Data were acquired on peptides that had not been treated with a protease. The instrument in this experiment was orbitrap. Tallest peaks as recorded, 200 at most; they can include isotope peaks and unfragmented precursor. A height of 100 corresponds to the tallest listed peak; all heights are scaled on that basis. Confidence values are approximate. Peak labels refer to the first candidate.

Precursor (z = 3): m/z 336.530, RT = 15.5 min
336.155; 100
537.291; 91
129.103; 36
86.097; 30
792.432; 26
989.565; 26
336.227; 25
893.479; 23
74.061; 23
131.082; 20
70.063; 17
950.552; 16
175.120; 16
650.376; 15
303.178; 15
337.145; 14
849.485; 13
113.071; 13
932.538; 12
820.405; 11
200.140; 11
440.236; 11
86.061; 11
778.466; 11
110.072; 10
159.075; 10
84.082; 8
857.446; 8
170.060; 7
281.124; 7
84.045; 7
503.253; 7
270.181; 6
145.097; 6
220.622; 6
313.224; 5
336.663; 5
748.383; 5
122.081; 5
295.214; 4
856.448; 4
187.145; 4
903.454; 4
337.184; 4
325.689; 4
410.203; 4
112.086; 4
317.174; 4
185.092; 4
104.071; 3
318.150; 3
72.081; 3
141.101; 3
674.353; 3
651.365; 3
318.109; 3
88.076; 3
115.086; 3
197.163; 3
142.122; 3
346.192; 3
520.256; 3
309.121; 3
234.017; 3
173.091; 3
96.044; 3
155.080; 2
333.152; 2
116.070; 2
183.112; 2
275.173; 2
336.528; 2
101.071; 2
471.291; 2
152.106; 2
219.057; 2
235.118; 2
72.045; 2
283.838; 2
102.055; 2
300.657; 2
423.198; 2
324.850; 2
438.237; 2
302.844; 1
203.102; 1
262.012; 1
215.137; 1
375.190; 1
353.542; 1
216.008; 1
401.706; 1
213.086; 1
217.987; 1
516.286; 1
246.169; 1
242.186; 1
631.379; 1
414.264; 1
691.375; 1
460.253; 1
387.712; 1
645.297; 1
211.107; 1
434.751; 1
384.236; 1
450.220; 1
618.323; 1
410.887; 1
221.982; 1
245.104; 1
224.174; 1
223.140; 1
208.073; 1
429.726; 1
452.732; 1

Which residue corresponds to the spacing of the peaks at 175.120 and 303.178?
Measured gap 128.058 versus residue mass 128.059: a match to glutamine (Q).

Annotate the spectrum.
y1 +R: 175.120
y2 +Q: 303.178
y3 +H: 440.236
y3++: 220.622
y4 +P: 537.291
y5 +L: 650.376
y5++: 325.689
y6 +K: 778.466
y7+++ +A: 283.838
y8 +T: 950.552
b2 +GT: 159.075
b5 +AKL: 471.291
y4-NH3: 520.256
y5-NH3++: 317.174
y8-H2O: 932.538
a2: 131.082
parent+++: 336.528
TA-CO internal: 145.097
TA-H2O internal: 155.080
TA internal: 173.091
AK internal: 200.140
PH internal: 235.118
KL internal: 242.186
AKL internal: 313.224
immonium P: 70.063
immonium T: 74.061
immonium Q-NH3: 84.045
immonium K-NH3: 84.082
immonium L/I: 86.097
immonium Q: 101.071
immonium H: 110.072
immonium R-NH3: 112.086

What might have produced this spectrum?
GTAKLPHQR
Confidence in the match: 99%